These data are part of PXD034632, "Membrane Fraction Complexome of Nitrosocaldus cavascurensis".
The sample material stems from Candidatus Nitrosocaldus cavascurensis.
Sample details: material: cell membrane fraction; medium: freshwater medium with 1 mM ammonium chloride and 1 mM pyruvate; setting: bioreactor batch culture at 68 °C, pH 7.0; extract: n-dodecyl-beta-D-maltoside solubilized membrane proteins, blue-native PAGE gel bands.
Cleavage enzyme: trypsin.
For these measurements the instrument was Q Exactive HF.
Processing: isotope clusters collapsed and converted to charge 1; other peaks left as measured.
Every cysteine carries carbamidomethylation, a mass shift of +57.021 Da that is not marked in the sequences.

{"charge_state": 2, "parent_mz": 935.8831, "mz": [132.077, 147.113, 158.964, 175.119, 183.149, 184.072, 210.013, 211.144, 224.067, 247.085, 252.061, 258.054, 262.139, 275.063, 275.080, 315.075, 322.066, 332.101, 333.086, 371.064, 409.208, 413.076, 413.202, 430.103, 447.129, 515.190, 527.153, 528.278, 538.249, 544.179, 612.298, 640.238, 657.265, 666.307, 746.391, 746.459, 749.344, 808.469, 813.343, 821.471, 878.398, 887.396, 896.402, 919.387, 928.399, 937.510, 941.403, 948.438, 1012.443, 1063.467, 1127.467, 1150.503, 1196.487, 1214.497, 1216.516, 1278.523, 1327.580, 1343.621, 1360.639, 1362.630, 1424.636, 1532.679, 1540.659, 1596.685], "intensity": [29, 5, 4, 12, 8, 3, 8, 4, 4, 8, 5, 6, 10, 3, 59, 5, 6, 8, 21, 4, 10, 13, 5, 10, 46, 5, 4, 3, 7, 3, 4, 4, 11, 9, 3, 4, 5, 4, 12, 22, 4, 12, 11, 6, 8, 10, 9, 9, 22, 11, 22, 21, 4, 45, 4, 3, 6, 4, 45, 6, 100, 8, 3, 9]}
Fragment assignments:
147.113 → y(1)
183.149 → int. PL-28
211.144 → int. PL
247.085 → a(2)
258.054 → b(2)-17
262.139 → y(2)
275.080 → b(2)
315.075 → b(3)-17
332.101 → b(3)
333.086 → int. CGD
409.208 → y(3)
413.202 → int. DPLS
430.103 → b(4)-17
447.129 → b(4)
527.153 → b(5)-17
538.249 → y(4)
544.179 → b(5)
612.298 → int. PLSDAQ
640.238 → b(6)-17
657.265 → b(6)
666.307 → y(5)
749.344 → y(6)-64
813.343 → y(6)
941.403 → y(7)
948.438 → y(8)-64
1012.443 → y(8)
1063.467 → y(9)-64
1127.467 → y(9)
1150.503 → y(10)-64
1196.487 → y(10)-18
1214.497 → y(10)
1327.580 → y(11)
1360.639 → y(12)-64
1424.636 → y(12)
1532.679 → y(14)-64
1596.685 → y(14)
Peptide: NCGDPLSDAQM[Oxidation]QEFDK, probability 0.99
PTMs: oxidation on M11 | Calculated mass: 1869.7509 Da | Precursor error: +0.4 ppm | Intensity explained: 74% | Bonds covered: 14 of 15 | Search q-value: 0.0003 | From protein: Uncharacterized protein (NCAV_1182, A0A2K5ARW3) | Residues: 27-42 | Observed mass: 1869.752 Da